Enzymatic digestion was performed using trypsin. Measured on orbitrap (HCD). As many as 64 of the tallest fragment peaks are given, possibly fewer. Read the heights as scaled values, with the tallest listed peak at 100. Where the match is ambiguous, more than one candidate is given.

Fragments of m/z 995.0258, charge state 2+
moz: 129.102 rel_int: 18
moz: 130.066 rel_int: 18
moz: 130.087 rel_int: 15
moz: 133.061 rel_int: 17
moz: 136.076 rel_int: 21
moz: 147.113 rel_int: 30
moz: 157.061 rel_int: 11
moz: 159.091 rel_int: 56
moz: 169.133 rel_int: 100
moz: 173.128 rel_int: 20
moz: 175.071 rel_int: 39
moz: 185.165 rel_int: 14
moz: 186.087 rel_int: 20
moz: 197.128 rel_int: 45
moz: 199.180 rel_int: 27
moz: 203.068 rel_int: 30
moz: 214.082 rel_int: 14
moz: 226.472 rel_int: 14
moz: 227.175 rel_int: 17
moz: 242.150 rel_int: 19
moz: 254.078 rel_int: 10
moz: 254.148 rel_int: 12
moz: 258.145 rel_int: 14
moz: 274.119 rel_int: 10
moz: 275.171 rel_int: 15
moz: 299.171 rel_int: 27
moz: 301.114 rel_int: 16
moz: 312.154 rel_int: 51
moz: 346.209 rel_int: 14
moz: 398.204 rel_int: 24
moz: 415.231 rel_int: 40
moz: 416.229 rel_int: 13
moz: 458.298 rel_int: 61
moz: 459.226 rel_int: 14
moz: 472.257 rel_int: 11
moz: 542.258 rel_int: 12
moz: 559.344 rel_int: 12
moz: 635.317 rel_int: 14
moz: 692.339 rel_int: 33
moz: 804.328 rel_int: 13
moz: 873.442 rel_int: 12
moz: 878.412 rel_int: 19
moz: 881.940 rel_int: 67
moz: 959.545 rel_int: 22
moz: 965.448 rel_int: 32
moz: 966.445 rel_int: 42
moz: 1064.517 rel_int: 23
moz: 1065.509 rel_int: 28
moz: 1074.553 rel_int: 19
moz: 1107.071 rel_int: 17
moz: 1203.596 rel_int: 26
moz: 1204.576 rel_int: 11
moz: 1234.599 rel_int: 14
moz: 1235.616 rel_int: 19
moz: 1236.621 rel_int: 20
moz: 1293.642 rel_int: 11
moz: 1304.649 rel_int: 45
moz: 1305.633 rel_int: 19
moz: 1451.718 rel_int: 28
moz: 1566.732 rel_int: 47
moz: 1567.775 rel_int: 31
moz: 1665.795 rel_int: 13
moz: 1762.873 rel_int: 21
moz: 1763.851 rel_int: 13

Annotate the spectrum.
y1 +K 147.113; y4 +PTL 458.298; y5 +T 559.344; y9 959.545; y10 +D 1074.553; y11 +E 1203.596; y12 +T 1304.649; y13 +F 1451.718; y14 +D 1566.732; y15 +V 1665.795; y16 +P 1762.873; y16 2+ 881.940; b2 +IL 227.175; y1-H2O 129.102; y1-NH3 130.087; y16-NH3 2+ 873.442; a2 199.180; int. PVD 312.154; int. PVDF 459.226

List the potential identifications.
- ILPVDFTEDTGELTPTLK [very high, 99%]